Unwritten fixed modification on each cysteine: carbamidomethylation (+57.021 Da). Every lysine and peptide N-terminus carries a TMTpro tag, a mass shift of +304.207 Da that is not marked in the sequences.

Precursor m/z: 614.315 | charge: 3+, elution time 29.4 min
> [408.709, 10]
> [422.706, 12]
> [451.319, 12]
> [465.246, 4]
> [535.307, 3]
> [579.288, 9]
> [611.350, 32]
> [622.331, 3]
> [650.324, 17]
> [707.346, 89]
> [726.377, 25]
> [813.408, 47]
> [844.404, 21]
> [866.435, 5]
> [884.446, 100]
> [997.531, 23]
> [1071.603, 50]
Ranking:
- CGGAGHIASDCK: 99%
Modifications: only the fixed ones
Formula: C63[13C]14H127N19[15N]4O24S2
Monoisotopic mass: 1839.9217 Da
Matched intensity: 86%
Bond coverage: 10 of 11
Protein match: Splicing factor 1 (SF1, Q15637)
Location: 282-293
Species: Homo sapiens
Order taken from the database: none
What each peak is:
422.706	b6^2
451.319	y1
465.246	b1
579.288	b3
611.350	y2
622.331	a4
650.324	b4
707.346	b5
726.377	y3
813.408	y4
844.404	b6
866.435	y5-H2O
884.446	y5
997.531	y6

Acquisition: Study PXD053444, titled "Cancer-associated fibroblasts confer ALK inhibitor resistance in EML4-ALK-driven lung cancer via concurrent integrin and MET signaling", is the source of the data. Sample source (organism): Homo sapiens. Sample details: run type: fraction series; extract: whole proteome (no phospho-enrichment); tmt channels: vehicle (DMSO) or ALK inhibitor (AL1), monoculture or coculture with fibroblasts, 4 replicates each; fraction: 12. The proteins were cleaved with trypsin. The instrument used was Q Exactive.